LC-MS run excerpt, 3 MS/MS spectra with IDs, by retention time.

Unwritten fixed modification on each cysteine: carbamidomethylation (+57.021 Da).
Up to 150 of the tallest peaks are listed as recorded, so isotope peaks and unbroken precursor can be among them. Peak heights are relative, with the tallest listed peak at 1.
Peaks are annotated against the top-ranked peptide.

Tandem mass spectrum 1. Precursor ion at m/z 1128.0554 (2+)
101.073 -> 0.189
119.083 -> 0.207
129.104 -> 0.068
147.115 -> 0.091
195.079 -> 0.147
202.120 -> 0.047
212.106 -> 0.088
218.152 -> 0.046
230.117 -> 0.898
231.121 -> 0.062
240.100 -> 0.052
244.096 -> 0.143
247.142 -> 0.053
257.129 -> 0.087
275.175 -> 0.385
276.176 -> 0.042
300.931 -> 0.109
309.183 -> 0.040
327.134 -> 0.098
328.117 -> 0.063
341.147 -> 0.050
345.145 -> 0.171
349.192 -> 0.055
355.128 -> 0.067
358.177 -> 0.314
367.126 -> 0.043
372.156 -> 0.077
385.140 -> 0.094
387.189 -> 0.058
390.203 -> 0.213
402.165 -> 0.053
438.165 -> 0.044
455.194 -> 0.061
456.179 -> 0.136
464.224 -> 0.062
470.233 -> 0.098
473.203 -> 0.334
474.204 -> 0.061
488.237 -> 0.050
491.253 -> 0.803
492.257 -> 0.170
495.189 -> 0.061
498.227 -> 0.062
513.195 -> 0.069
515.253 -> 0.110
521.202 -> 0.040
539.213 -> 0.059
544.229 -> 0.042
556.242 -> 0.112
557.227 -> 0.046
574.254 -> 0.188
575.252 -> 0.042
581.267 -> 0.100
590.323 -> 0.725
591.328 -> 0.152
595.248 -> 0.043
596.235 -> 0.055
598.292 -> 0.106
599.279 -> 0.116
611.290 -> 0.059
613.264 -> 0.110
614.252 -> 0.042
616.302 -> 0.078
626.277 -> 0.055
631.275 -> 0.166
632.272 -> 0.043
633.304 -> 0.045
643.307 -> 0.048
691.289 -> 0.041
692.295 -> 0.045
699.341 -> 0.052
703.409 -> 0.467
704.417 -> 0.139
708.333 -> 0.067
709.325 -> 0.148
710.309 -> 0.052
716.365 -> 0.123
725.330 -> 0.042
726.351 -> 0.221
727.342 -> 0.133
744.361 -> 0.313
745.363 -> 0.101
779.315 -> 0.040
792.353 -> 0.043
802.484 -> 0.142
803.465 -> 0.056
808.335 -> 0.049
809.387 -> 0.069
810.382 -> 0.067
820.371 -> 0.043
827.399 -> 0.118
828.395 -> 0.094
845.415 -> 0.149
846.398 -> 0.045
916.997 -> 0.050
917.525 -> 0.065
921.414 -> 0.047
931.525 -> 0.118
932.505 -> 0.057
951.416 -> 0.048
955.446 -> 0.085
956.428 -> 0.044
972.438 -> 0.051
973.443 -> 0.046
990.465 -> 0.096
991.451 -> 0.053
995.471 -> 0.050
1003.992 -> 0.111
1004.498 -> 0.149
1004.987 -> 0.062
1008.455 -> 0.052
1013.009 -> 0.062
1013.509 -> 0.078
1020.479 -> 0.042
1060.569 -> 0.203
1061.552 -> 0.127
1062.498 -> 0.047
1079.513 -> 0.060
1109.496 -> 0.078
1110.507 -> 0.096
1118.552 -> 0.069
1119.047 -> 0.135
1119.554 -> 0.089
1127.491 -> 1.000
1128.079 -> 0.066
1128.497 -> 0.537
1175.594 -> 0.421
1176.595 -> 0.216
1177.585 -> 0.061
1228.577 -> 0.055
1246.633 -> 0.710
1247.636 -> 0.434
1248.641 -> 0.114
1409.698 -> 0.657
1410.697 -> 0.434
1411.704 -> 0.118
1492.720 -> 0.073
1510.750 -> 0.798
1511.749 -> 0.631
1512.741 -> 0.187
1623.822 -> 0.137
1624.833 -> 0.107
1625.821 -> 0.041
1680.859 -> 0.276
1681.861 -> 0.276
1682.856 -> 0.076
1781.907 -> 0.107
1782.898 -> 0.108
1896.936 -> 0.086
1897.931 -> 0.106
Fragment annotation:
- 147.115: y1 +K
- 218.152: y2 +A
- 275.175: y3 +G
- 390.203: y4 +D
- 491.253: y5 +T
- 590.323: y6 +V
- 703.409: y7 +I
- 802.484: y8 +V
- 931.525: y9 +E
- 1060.569: y10 +E
- 1175.594: y11 +D
- 1246.633: y12 +A
- 1409.698: y13 +Y
- 1510.750: y14 +T
- 1623.822: y15 +L
- 1680.859: y16 +G
- 1781.907: y17 +T
- 1896.936: y18 +D
- 1013.009: y19++ +Q
- 230.117: b2 +TQ
- 358.177: b3 +Q
- 473.203: b4 +D
- 574.254: b5 +T
- 631.275: b6 +G
- 744.361: b7 +L
- 845.415: b8 +T
- 1079.513: b10 +YA
- 129.104: y1-H2O
- 1492.720: y14-H2O
- 1003.992: y19-H2O++
- 1004.498: y19-NH3++
- 212.106: b2-H2O
- 341.147: b3-NH3
- 455.194: b4-H2O
- 456.179: b4-NH3
- 556.242: b5-H2O
- 557.227: b5-NH3
- 613.264: b6-H2O
- 614.252: b6-NH3
- 726.351: b7-H2O
- 727.342: b7-NH3
- 827.399: b8-H2O
- 990.465: b9-H2O
- 991.451: b9-NH3
- 1062.498: b10-NH3
- 202.120: a2
- 716.365: a7
- 1118.552: precursor-H2O++
- 1119.047: precursor-NH3++
- 244.096: QD internal
- 257.129: QQ internal
- 327.134: QDT-H2O internal
- 345.145: QDT internal
- 372.156: QQD internal
- 402.165: QDTG internal
- 101.073: Q immonium
- 231.121: b2 M+1
- 276.176: y3 M+1
- 474.204: b4 M+1
- 492.257: y5 M+1
- 575.252: b5 M+1
- 591.328: y6 M+1
- 704.417: y7 M+1
- 745.363: b7 M+1
- 1013.509: y19++ M+1
- 1119.554: precursor-NH3++ M+1
- 1176.595: y11 M+1
- 1247.636: y12 M+1
- 1248.641: y12 M+2
- 1410.697: y13 M+1
- 1411.704: y13 M+2
- 1511.749: y14 M+1
- 1512.741: y14 M+2
- 1624.833: y15 M+1
- 1681.861: y16 M+1
- 1682.856: y16 M+2
- 1782.898: y17 M+1
- 1897.931: y18 M+1
What it could be:
1. TQQDTGLTYADEEVIVTDGAK with an M+1 precursor (very high)
Formula: C95H152N24O39; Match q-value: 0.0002; From protein: Aminotransferase (CKN69_10395, A0A7Z8CXB5); Observed mass: 2254.096 Da (M+1 peak)

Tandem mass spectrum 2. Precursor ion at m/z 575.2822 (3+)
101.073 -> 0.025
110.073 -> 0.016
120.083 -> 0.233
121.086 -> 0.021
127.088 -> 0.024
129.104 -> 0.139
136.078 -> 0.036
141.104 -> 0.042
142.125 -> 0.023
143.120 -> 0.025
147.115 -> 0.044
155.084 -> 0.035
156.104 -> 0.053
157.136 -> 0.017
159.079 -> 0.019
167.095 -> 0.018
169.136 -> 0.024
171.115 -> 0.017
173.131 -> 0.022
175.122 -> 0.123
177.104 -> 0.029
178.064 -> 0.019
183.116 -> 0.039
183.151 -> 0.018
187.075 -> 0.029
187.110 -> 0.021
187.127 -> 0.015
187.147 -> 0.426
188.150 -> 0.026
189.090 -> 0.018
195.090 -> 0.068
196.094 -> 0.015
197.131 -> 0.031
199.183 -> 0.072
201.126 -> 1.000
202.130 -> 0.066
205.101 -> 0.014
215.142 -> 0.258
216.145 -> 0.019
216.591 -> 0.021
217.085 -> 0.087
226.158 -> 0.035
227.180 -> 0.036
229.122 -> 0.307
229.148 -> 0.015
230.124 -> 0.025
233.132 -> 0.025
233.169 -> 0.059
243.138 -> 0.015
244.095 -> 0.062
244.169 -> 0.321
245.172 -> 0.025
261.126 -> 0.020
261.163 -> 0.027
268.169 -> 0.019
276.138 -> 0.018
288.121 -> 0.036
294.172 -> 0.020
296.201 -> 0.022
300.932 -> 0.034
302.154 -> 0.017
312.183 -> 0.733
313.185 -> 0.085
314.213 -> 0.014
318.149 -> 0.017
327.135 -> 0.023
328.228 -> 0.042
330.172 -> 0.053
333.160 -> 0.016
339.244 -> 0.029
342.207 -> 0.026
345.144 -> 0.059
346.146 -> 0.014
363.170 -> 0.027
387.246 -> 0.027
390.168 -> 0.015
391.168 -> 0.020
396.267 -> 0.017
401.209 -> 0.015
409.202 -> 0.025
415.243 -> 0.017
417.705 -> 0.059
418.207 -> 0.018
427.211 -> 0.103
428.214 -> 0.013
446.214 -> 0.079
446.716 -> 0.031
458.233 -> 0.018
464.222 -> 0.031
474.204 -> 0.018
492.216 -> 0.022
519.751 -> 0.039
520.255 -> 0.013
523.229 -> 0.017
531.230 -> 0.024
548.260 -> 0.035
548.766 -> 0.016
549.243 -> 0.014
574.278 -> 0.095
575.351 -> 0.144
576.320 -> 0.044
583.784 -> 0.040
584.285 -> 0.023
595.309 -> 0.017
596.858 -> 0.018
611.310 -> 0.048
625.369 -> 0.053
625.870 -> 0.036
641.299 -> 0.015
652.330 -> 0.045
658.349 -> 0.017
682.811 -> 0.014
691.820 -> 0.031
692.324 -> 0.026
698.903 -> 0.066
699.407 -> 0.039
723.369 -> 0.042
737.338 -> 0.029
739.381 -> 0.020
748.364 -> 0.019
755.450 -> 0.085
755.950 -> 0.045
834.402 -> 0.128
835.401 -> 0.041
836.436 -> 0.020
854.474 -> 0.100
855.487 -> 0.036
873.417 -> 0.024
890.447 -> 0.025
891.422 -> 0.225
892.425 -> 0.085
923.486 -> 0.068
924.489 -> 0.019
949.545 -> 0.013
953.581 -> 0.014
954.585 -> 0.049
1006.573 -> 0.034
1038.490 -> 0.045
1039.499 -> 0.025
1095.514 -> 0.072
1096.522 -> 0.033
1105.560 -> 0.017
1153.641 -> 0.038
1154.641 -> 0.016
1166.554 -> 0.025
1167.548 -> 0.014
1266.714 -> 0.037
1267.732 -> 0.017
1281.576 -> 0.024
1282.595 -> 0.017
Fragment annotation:
- 175.122: y1 +R
- 312.183: y2 +H
- 427.211: y3 +N[Deamidated]
- 737.338: y5 +YF
- 834.402: y6 +P
- 417.705: y6++
- 891.422: y7 +G
- 446.214: y7++
- 1038.490: y8 +F
- 519.751: y8++
- 1095.514: y9 +G
- 548.260: y9++
- 1166.554: y10 +A
- 583.784: y10++
- 1281.576: y11 +D
- 641.299: y11++
- 691.820: y12++ +T
- 748.364: y13++ +I
- 229.122: b2 +DI
- 342.207: b3 +I
- 890.447: b9
- 294.172: y2-H2O
- 409.202: y3-H2O
- 682.811: y12-H2O++
- 611.310: b6-H2O
- 201.126: a2
- 314.213: a3
- 127.088: GP-CO internal
- 155.084: GP internal
- 159.079: DA-CO internal
- 177.104: GF-CO internal
- 187.075: DA internal
- 187.147: IT-CO internal
- 189.090: TD-CO internal
- 197.131: IT-H2O internal
- 199.183: II-CO internal
- 205.101: GF internal
- 215.142: IT internal
- 217.085: TD internal
- 227.180: II internal
- 233.132: PY-CO internal
- 244.095: DAG internal
- 261.126: PY internal
- 276.138: AGF internal
- 288.121: TDA internal
- 302.154: FGP internal
- 318.149: GPY internal
- 328.228: IIT internal
- 330.172: ITD internal
- 333.160: AGFG internal
- 345.144: TDAG internal
- 391.168: DAGF internal
- 401.209: ITDA internal
- 523.229: PYFN[Deamidated] internal
- 110.073: H immonium
- 120.083: F immonium
- 136.078: Y immonium
- 121.086: F immonium M+1
- 188.150: IT-CO internal M+1
- 202.130: a2 M+1
- 216.145: IT internal M+1
- 230.124: b2 M+1
- 313.185: y2 M+1
- 346.146: TDAG internal M+1
- 418.207: y6++ M+1
- 428.214: y3 M+1
- 446.716: y7++ M+1
- 520.255: y8++ M+1
- 548.766: y9++ M+1
- 584.285: y10++ M+1
- 692.324: y12++ M+1
- 835.401: y6 M+1
- 892.425: y7 M+1
- 1039.499: y8 M+1
- 1096.522: y9 M+1
- 1167.548: y10 M+1
What it could be:
1. DIITDAGFGPYFN[Deamidated]HR (very high)
Formula: C79H110N20O24; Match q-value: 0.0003; Observed mass: 1722.825 Da

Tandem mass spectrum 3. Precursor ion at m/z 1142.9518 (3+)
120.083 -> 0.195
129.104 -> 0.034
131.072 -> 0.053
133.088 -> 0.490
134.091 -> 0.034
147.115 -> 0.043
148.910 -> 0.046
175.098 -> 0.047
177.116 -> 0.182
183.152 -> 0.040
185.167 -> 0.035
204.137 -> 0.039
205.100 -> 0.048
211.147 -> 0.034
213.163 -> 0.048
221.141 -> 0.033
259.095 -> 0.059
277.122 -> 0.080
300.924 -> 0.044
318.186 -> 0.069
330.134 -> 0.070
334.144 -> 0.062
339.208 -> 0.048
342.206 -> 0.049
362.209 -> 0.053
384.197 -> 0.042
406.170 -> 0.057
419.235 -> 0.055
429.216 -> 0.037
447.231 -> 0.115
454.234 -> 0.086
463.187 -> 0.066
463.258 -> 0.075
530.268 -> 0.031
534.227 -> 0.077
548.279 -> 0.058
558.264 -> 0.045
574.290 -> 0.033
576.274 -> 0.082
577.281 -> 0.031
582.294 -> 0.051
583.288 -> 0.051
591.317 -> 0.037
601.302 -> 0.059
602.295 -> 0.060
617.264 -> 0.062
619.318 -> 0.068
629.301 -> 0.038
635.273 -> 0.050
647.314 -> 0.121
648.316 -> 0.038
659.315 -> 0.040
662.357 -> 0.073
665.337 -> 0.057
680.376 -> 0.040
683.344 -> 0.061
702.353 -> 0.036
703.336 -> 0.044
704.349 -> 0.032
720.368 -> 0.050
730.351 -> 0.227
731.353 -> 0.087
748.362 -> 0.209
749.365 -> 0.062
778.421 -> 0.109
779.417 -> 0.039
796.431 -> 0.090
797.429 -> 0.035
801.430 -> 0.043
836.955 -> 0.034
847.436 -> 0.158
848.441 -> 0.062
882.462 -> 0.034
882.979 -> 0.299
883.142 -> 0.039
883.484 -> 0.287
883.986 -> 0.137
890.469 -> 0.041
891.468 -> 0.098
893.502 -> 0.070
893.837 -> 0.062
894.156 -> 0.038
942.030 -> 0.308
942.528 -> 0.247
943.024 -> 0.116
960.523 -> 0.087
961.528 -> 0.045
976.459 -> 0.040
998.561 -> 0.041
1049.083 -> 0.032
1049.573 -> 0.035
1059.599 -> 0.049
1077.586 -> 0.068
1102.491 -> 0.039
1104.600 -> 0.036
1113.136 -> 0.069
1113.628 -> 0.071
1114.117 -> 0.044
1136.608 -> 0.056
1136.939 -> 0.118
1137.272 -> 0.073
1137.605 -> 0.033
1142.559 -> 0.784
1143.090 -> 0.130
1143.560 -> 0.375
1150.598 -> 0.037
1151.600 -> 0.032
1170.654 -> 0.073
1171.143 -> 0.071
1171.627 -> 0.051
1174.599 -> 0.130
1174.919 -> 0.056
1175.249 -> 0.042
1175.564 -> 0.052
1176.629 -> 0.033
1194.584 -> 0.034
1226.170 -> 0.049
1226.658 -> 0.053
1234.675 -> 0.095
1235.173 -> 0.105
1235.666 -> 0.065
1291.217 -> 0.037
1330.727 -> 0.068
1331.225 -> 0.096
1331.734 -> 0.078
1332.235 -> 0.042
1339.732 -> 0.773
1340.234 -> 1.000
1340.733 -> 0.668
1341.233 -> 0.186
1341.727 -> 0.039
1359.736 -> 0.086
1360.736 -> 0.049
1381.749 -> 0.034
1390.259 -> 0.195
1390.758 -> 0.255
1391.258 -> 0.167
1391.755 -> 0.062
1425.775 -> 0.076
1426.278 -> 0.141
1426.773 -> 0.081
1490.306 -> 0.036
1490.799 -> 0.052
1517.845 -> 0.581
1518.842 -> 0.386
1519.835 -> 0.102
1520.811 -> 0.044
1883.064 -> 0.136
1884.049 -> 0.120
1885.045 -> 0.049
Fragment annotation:
- 147.115: y1 +K
- 204.137: y2 +G
- 362.209: y4 +GT
- 463.258: y5 +T
- 591.317: y6 +Q
- 662.357: y7 +A
- 847.436: y9 +GQ
- 960.523: y10 +I
- 1059.599: y11 +V
- 1359.736: y14 +GKD
- 680.376: y14++
- 801.430: y16++ +LE
- 836.955: y17++ +A
- 893.502: y18++ +L
- 1883.064: y19 +P
- 942.030: y19++
- 998.561: y20++ +I
- 1049.083: y21++ +T
- 1113.136: y22++ +Q
- 1170.654: y23++ +D
- 1234.675: y24++ +Q
- 1291.217: y25++ +I
- 1339.732: y26++ +P
- 1390.259: y27++ +T
- 1425.775: y28++ +A
- 1490.306: y29++ +E
- 318.186: b3 +LGF
- 447.231: b4 +E
- 576.274: b5 +E
- 647.314: b6 +A
- 748.362: b7 +T
- 129.104: y1-H2O
- 574.290: y6-NH3
- 1104.600: y22-NH3++
- 1226.170: y24-NH3++
- 1330.727: y26-H2O++
- 1381.749: y27-NH3++
- 429.216: b4-H2O
- 558.264: b5-H2O
- 629.301: b6-H2O
- 730.351: b7-H2O
- 419.235: a4
- 548.279: a5
- 619.318: a6
- 720.368: a7
- 1136.608: precursor-H2O+++
- 183.152: PI-CO internal
- 185.167: VI-CO internal
- 205.100: GF internal
- 211.147: PI internal
- 213.163: VI internal
- 259.095: EE internal
- 277.122: FE internal
- 330.134: EEA internal
- 334.144: GFE internal
- 339.208: PIQ internal
- 454.234: PIQD internal
- 463.187: GFEE internal
- 582.294: PIQDQ internal
- 683.344: PIQDQT internal
- 120.083: F immonium
- 577.281: b5 M+1
- 648.316: b6 M+1
- 731.353: b7-H2O M+1
- 749.365: b7 M+1
- 848.441: y9 M+1
- 942.528: y19++ M+1
- 943.024: y19++ M+2
- 961.528: y10 M+1
- 1113.628: y22++ M+1
- 1136.939: precursor-H2O+++ M+1
- 1137.272: precursor-H2O+++ M+2
- 1137.605: precursor-H2O+++ M+3
- 1235.173: y24++ M+1
- 1235.666: y24++ M+2
- 1331.225: y26-H2O++ M+1
- 1331.734: y26-H2O++ M+2
- 1332.235: y26-H2O++ M+3
- 1340.234: y26++ M+1
- 1340.733: y26++ M+2
- 1341.233: y26++ M+3
- 1360.736: y14 M+1
- 1390.758: y27++ M+1
- 1391.258: y27++ M+2
- 1391.755: y27++ M+3
- 1426.278: y28++ M+1
- 1426.773: y28++ M+2
- 1490.799: y29++ M+1
What it could be:
1. LGFEEATPIQDQTIPLALEGKDVIGQAQTGTGK with an M+1 precursor (very high)
Formula: C150H245N39O52; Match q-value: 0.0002; From protein: DEAD-box ATP-dependent RNA helicase CshA (cshA, A0AAW8RAM1); Observed mass: 3425.834 Da (M+1 peak)

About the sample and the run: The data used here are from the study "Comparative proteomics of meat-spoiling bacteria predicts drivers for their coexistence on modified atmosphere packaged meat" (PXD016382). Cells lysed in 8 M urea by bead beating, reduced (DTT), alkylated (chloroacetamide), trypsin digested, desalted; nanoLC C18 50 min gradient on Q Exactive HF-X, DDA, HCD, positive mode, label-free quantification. Digest: trypsin. Instrument used: Q Exactive HF-X. Fragmentation used: HCD.